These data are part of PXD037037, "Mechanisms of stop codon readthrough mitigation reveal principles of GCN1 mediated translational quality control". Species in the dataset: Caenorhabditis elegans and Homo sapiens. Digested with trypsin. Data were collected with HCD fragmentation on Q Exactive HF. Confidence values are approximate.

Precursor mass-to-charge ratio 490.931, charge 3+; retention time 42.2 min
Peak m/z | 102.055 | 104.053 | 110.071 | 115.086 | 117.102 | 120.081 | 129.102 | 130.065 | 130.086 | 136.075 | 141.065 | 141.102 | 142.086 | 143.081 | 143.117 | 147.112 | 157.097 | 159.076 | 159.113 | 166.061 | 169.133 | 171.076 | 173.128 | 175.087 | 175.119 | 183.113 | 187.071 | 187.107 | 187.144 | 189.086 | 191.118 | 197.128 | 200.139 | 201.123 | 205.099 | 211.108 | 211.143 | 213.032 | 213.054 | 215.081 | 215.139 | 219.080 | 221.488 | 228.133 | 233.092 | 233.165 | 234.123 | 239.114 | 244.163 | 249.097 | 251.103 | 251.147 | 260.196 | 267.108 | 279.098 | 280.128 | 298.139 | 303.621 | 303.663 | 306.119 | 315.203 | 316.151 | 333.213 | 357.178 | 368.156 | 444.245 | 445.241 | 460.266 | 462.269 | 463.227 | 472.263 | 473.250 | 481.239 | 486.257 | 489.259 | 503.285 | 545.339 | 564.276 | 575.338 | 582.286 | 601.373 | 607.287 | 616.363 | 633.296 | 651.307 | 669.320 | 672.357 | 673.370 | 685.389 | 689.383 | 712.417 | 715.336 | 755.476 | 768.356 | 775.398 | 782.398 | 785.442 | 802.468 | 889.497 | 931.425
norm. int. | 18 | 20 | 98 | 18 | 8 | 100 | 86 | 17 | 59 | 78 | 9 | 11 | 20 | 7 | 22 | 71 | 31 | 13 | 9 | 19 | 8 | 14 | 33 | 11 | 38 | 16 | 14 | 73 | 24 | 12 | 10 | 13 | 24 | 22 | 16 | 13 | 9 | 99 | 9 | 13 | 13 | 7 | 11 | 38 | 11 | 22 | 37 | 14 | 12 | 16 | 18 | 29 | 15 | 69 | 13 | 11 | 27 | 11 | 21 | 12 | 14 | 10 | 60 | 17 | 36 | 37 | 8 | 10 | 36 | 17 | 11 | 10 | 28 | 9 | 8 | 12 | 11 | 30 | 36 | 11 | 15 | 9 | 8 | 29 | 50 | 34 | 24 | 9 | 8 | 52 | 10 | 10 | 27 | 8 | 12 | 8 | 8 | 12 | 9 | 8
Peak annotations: {"147.112": "y1", "333.213": "y2", "575.338": "y4", "689.383": "y5", "802.468": "y6", "889.497": "y7", "445.241": "y11+++", "267.108": "b2", "368.156": "b3", "481.239": "b4", "582.286": "b5", "669.320": "b6", "782.398": "b7", "129.102": "y1-H2O", "130.086": "y1-NH3", "315.203": "y2-H2O", "444.245": "y3-H2O", "672.357": "y5-NH3", "785.442": "y6-NH3", "249.097": "b2-H2O", "463.227": "b4-H2O", "564.276": "b5-H2O", "651.307": "b6-H2O", "239.114": "a2", "357.178": "int NLE", "102.055": "immonium E", "110.071": "immonium H"}
Call: HETLTSLNLEK[Carboxymethyl]K
Probability: 0.75
Other possibilities: nothing close
Measured neutral mass: 1469.771 Da